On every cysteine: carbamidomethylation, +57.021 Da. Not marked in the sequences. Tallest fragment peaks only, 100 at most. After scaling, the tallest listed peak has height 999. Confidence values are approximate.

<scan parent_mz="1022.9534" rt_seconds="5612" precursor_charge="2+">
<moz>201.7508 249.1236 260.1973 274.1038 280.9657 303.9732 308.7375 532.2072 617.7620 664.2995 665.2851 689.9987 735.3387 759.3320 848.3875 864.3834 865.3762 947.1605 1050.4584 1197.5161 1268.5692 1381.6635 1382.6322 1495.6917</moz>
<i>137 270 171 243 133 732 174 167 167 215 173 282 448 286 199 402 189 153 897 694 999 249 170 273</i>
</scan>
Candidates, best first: {"EFSGENLAFWEACEDLK": 0.99}
Modifications: only the fixed ones
Calculated mass: 2043.8884 Da
Precursor mass error: +1.9 ppm
Intensity explained: 70%
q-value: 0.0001
Source protein: Regulator of G-protein signaling 9 (rgs9b, A0A8M9PWJ6)
Location: 323-339
Species: Danio rerio
Neutral mass: 2043.892 Da
Order not fixed by the main ion series: E1-E5, C13-D15, L16-K17
What each peak is: 249.1236 (a2) | 260.1973 (y2) | 274.1038 (int SGE) | 532.2072 (b5-H2O) | 664.2995 (y5) | 735.3387 (y6) | 759.3320 (b7-H2O) | 848.3875 (b8) | 864.3834 (y7) | 1050.4584 (y8) | 1197.5161 (y9) | 1268.5692 (y10) | 1381.6635 (y11) | 1495.6917 (y12)

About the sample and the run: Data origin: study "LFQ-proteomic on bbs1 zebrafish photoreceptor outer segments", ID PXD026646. The sample analysed here came from Danio rerio. Sample details: material: photoreceptor outer segments (retina); genotype: bbs1 knockout; time: adult, 5 months; extract: sucrose gradient enriched outer segments. Proteins were digested with trypsin. Instrument and fragmentation method: Q Exactive HF, HCD.